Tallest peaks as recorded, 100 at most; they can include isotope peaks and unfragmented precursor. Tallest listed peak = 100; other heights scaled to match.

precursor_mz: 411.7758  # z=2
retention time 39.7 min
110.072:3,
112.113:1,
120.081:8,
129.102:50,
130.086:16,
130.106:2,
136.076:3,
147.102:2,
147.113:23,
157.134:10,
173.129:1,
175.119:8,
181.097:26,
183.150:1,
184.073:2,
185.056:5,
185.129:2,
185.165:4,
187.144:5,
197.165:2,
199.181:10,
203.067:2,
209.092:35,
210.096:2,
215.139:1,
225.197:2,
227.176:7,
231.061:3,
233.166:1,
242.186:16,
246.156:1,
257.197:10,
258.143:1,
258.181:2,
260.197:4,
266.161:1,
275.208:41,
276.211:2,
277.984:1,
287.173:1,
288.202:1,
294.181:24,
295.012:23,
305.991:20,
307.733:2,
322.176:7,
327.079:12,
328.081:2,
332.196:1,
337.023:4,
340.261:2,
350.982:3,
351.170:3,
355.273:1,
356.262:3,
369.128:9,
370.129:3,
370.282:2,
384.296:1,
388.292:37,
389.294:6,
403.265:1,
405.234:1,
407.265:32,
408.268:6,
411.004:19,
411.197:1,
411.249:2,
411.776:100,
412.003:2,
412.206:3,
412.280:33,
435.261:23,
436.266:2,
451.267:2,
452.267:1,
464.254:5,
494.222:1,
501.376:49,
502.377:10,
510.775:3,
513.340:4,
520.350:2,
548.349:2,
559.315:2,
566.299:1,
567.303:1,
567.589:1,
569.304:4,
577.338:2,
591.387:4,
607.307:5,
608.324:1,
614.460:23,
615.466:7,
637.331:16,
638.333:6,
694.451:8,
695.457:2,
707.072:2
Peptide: [-17.0265]-QPILLKK (0.99)
Chemical formula: C40H71N9O9; Monoisotopic mass: 821.5375 Da; Error: -0.5 ppm; Source protein: Insulin-degrading enzyme (IDE, P14735); Position in protein: 638-644
Explained peaks: 129.10 = y1-H2O+ | 130.09 = y1-NH3+ | 130.11 = y1-H2O+ 13C | 147.11 = y1+ | 181.10 = a2+ | 199.18 = int. IL-CO | 209.09 = b2+ | 210.10 = b2+ 13C | 227.18 = int. IL | 242.19 = int. LK | 257.20 = y2-H2O+ | 258.18 = y2-NH3+ | 275.21 = y2+ | 276.21 = y2+ 13C | 294.18 = a3+ | 307.73 = y5++ | 322.18 = b3+ | 340.26 = int. ILL | 355.27 = int. LLK | 356.26 = y6++ | 370.28 = y3-H2O+ | 388.29 = y3+ | 389.29 = y3+ 13C | 403.27 = precursor-NH3++ | 407.27 = a4+ | 408.27 = a4+ 13C | 411.78 = precursor++ | 412.28 = precursor++ 13C | 435.26 = b4+ | 436.27 = b4+ 13C | 501.38 = y4+ | 502.38 = y4+ 13C | 520.35 = a5+ | 548.35 = b5+ | 614.46 = y5+ | 615.47 = y5+ 13C

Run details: The biological material was derived from Homo sapiens. Digest: trypsin. Fragmentation was done with HCD.